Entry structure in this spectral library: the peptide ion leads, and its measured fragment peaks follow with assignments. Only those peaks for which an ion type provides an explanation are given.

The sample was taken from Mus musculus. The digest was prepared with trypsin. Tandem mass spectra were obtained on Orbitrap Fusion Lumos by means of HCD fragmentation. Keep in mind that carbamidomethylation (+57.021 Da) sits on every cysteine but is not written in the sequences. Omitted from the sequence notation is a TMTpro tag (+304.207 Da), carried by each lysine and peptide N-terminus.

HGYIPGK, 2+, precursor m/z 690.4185
{938.563, 60} "y6"
{775.441, 293} "b4"
{747.446, 115} "a4"
{718.478, 127} "y4"
{662.357, 418} "b3"
{634.360, 109} "a3"
{605.394, 999} "y3"
{499.295, 140} "b2"
{451.320, 182} "y1"
{442.275, 236} "b1"
{414.278, 164} "a1"
{305.214, 208} "whole tag"
{110.071, 42} "imm. H"
Estimated confidence: probable

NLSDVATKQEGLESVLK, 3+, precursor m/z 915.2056
{1306.759, 96} "y9"
{1178.700, 193} "y8"
{1138.647, 82} "b16-NH3++"
{1082.105, 202} "b15-NH3++"
{1049.655, 275} "y7"
{1041.071, 156} "b14++"
{1032.072, 137} "b14-H2O++"
{997.558, 94} "b13++"
{992.633, 111} "y6"
{987.548, 124} "b7-H2O"
{956.080, 155} "y12++"
{933.038, 137} "b12++"
{920.552, 107} "y11++"
{909.541, 310} "precursor-NH3+++"
{904.506, 371} "b6"
{879.552, 230} "y5"
{876.497, 280} "b11++"
{847.987, 228} "b10++"
{833.472, 424} "b5"
{805.475, 89} "a5"
{783.967, 195} "b9++ isotope"
{783.462, 134} "b9++"
{750.504, 505} "y4"
{734.403, 900} "b4"
{719.435, 165} "b8++"
{663.475, 272} "y3"
{619.380, 127} "b3"
{564.405, 825} "y2"
{532.343, 261} "b2"
{504.350, 131} "a2"
{451.320, 999} "y1"
{419.258, 525} "b1"
{305.215, 495} "whole tag"
Estimated confidence: secure

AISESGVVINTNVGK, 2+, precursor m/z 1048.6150
{1274.726, 188} "b10"
{1160.681, 338} "b9"
{1148.689, 126} "y8"
{948.533, 999} "b7"
{936.544, 463} "y6"
{920.536, 216} "a7"
{849.466, 561} "b6"
{822.500, 353} "y5"
{792.448, 193} "b5"
{721.453, 229} "y4"
{705.409, 348} "b4"
{677.412, 134} "a4"
{607.411, 196} "y3"
{576.366, 171} "b3"
{508.341, 941} "y2"
{489.336, 444} "b2"
{451.321, 226} "y1"
{376.251, 992} "b1"
{348.256, 226} "a1"
{305.215, 301} "whole tag"
Estimated confidence: secure

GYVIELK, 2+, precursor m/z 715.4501
{1068.663, 99} "y6"
{979.580, 407} "b6"
{905.600, 242} "y5"
{866.495, 927} "b5"
{838.503, 88} "a5"
{806.531, 497} "y4"
{737.452, 774} "b4"
{709.455, 82} "a4"
{706.445, 89} "precursor-H2O++"
{693.448, 587} "y3"
{624.368, 999} "b3"
{596.373, 233} "a3"
{564.405, 543} "y2"
{525.299, 700} "b2"
{497.304, 244} "a2"
{451.320, 992} "y1"
{362.236, 382} "b1"
{305.215, 420} "whole tag"
{136.076, 566} "imm. Y"
Estimated confidence: secure

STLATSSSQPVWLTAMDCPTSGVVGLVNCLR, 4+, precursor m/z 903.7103
{1531.779, 81} "y14"
{1371.747, 356} "y13"
{1173.637, 188} "y11"
{1167.617, 511} "b9"
{1149.605, 190} "b9-H2O"
{1086.611, 325} "y10"
{1039.564, 133} "b8"
{1029.589, 127} "y9"
{1021.554, 64} "b8-H2O"
{952.528, 75} "b7"
{930.519, 667} "y8"
{865.492, 141} "b6"
{847.479, 95} "b6-H2O"
{831.450, 999} "y7"
{778.461, 303} "b5"
{774.425, 160} "y6"
{686.366, 72} "y13++"
{677.416, 553} "b4"
{661.344, 264} "y5"
{606.379, 396} "b3"
{562.276, 283} "y4"
{545.251, 70} "y4-NH3"
{493.296, 95} "b2"
{419.160, 94} "int. TAMD"
{383.208, 195} "int. PVW"
{343.162, 73} "int. PTSG"
{199.107, 69} "int. PT"
{197.128, 136} "int. PV"
{175.119, 132} "y1"
{169.133, 211} "int. PV-CO"
{159.091, 190} "imm. W"
Estimated confidence: secure